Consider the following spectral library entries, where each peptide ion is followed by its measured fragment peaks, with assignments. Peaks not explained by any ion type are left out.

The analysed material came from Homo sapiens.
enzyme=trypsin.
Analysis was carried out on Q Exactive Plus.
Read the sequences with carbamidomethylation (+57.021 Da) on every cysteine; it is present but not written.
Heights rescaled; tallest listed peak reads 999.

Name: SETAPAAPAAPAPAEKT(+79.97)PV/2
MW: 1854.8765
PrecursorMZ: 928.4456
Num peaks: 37
141.1018 180 int(AP-28)
169.0968 571 int(AP)
189.0863 149 a2
215.1386 525 y2
217.0814 368 b2
240.1337 999 int(APA)
258.1435 91 int(EK)
300.1183 668 b3-18
311.1705 216 int(APAA)
318.1288 322 b3
337.1859 164 int(PAAP)
371.1555 472 b4-18
389.1652 139 b4
408.2231 370 int(PAAPA)
426.2323 517 int(PAEK)
466.2286 195 int(PAPAE)
468.2077 99 b5-18
479.2598 399 int(PAAPAA)
524.2460 114 y4
539.2454 292 b6-18
557.2536 161 b6
594.3231 564 int(PAPAEK)
600.2986 108 a7
610.2818 405 b7-18
614.7972 135 y12^2+
628.2909 255 b7
685.3712 112 y15-98^2+
723.4009 284 y7-98
734.3644 204 y15^2+
821.3786 451 y7
879.4498 190 precursor-98^2+
891.4933 420 y9-98
962.5345 101 y10-98
989.4681 478 y9
1130.6191 829 y12-98
1228.5959 471 y12
1467.7227 156 y15
Conf.: high

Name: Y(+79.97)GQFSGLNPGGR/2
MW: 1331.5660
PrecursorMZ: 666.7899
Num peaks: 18
120.0807 66 F immonium
158.0918 19 y1-17
175.1186 111 y1
186.0869 56 int(GQ)
216.0413 359 a1
232.1398 55 y2
301.0574 283 b2
369.1862 167 y4-17
386.2133 821 y4
412.0889 262 b3-17
429.1165 248 b3
483.2293 61 y5-17
500.2560 340 y5
507.7585 68 y10-18^2+
613.3422 95 y6
670.3616 543 y7
757.3927 999 y8
904.4606 777 y9
Conf.: high

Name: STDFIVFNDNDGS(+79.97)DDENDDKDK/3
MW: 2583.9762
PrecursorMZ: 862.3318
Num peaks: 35
120.0809 560 F immonium
129.1017 360 y1-18
130.0849 163 y1-17
147.1127 379 y1
161.0917 315 a2
171.0762 632 b2-18
189.0868 292 b2
219.1487 266 int(VF-28)
230.0782 187 int(ND)
235.1073 436 int(DF-28)
247.1440 142 int(VF)
263.1018 495 int(DF)
286.1029 661 b3-18
304.1127 999 b3
376.1852 277 int(DFI)
377.1440 88 int(FND)
390.2330 181 y3
423.1862 604 y7-18^2+
433.1718 226 b4-18
451.1807 636 b4
505.2591 262 y4
536.2708 158 a5
546.2556 104 b5-18
564.2647 254 b5
620.2911 247 y5
724.7716 186 y13-98^2+
734.3282 366 y6
782.2880 163 y14-98^2+
792.3874 231 b7-18
839.3033 591 y15-98^2+
845.3577 124 y7-18
912.8421 780 y16-98^2+
962.3730 760 y17-98^2+
1219.4728 686 y11-98
1334.4955 235 y12-98
Conf.: high